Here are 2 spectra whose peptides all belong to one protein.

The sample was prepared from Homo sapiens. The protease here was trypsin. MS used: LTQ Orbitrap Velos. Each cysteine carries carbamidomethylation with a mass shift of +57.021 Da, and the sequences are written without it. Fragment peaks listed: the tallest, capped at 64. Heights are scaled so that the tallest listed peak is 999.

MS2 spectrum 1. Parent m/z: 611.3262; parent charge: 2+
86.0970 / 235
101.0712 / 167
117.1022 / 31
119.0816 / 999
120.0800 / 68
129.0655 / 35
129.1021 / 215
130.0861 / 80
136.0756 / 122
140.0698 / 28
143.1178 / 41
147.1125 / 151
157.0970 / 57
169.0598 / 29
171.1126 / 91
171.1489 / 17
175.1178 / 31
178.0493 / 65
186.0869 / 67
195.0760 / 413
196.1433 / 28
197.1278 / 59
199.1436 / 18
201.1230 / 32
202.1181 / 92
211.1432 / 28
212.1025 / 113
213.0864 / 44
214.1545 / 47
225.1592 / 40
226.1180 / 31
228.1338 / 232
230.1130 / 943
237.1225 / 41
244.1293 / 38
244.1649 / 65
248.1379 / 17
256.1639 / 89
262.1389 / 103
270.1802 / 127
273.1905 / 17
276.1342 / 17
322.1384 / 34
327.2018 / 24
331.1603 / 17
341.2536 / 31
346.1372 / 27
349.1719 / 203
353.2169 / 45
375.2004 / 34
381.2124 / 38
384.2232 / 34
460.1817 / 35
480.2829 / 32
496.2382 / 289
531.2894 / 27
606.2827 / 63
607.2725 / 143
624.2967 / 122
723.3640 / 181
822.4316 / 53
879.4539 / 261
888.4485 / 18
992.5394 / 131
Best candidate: TQIGVVQFSDK, 99%
Fragment annotation:
m/z 86.0970: immonium L/I
m/z 101.0712: immonium Q
m/z 120.0800: immonium F
m/z 129.1021: y(1)-H2O
m/z 130.0861: y(1)-NH3
m/z 143.1178: int IG-CO
m/z 147.1125: y(1)
m/z 157.0970: int GV
m/z 171.1126: int IG
m/z 171.1489: int VV-CO
m/z 199.1436: int VV
m/z 202.1181: a(2)
m/z 212.1025: b(2)-H2O
m/z 213.0864: b(2)-NH3
m/z 228.1338: int VQ
m/z 230.1130: b(2)
m/z 244.1293: y(2)-H2O
m/z 248.1379: int QF-CO
m/z 256.1639: int GVV
m/z 262.1389: y(2)
m/z 270.1802: int IGV
m/z 276.1342: int QF
m/z 327.2018: int VVQ
m/z 331.1603: y(3)-H2O
m/z 349.1719: y(3)
m/z 375.2004: int VQF
m/z 384.2232: int GVVQ
m/z 496.2382: y(4)
m/z 606.2827: y(5)-H2O
m/z 607.2725: y(5)-NH3
m/z 624.2967: y(5)
m/z 723.3640: y(6)
m/z 822.4316: y(7)
m/z 879.4539: y(8)
m/z 992.5394: y(9)

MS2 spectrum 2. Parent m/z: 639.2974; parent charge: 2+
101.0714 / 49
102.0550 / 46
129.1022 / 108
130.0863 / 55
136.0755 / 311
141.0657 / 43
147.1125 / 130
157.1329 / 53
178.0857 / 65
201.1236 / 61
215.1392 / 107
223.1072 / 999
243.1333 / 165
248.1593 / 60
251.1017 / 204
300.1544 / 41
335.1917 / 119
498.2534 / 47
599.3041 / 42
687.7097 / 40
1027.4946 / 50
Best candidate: SYADLETYSTK, 99%
Fragment annotation:
m/z 102.0550: immonium E
m/z 129.1022: y(1)-H2O
m/z 130.0863: y(1)-NH3
m/z 136.0755: immonium Y
m/z 147.1125: y(1)
m/z 215.1392: int LE-CO
m/z 223.1072: a(2)
m/z 243.1333: int LE
m/z 248.1593: y(2)
m/z 251.1017: b(2)
m/z 300.1544: y(5)++
m/z 335.1917: y(3)
m/z 498.2534: y(4)
m/z 599.3041: y(5)
m/z 1027.4946: y(9)

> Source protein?
Collagen alpha-5(VI) chain (COL6A5, A8TX70).